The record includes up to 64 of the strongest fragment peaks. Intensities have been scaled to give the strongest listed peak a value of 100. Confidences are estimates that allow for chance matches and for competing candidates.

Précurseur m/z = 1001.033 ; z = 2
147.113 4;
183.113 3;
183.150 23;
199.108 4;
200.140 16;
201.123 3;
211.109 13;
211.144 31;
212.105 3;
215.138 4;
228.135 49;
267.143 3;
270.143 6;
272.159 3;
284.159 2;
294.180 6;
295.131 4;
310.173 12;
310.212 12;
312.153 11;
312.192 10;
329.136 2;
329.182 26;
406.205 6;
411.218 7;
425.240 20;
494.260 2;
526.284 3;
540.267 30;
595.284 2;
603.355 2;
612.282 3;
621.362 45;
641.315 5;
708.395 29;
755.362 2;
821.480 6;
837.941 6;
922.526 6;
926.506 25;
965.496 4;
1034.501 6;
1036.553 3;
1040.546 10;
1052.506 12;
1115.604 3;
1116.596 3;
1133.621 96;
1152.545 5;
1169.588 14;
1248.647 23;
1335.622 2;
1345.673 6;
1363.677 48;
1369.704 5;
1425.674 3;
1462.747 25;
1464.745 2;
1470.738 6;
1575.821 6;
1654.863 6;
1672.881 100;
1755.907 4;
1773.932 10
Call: NLTPLVDDPNTLSPLTYK, 99%
Matched intensity: 82% | Bonds covered: 14 of 17 | Stretches of unproven order: N1-L2, P14-T16
Peak labels:
147.113 y1+
183.113 internal LS-H2O
183.150 internal PL-CO
199.108 internal TP
200.140 a2+
201.123 internal LS
211.109 b2-NH3+
211.144 internal PL
212.105 internal PN
215.138 internal LT
228.135 b2+
294.180 internal LTP-H2O
310.173 y2+
310.212 internal PLV
312.153 b3-NH3+
312.192 internal LTP
329.182 b3+
425.240 internal PLVD
540.267 internal PLVDD
603.355 y5-H2O+
621.362 y5+
708.395 y6+
821.480 y7+
922.526 y8+
965.496 b9+
1115.604 y10-H2O+
1116.596 y10-NH3+
1133.621 y10+
1248.647 y11+
1345.673 y12-H2O+
1363.677 y12+
1462.747 y13+
1575.821 y14+
1654.863 y15-H2O+
1672.881 y15+
1755.907 y16-H2O+
1773.932 y16+

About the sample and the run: The sample was sourced from Verticillium dahliae JR2. Experimental condition: strain: JR2; material: mycelium; medium: simulated xylem medium; time: 2 days; extract: GFP pull-down eluate. The sample was digested using trypsin. Instrument of acquisition: Q Exactive HF. Fragment m/z values are singly charged equivalents where a charge could be assigned, and as recorded otherwise.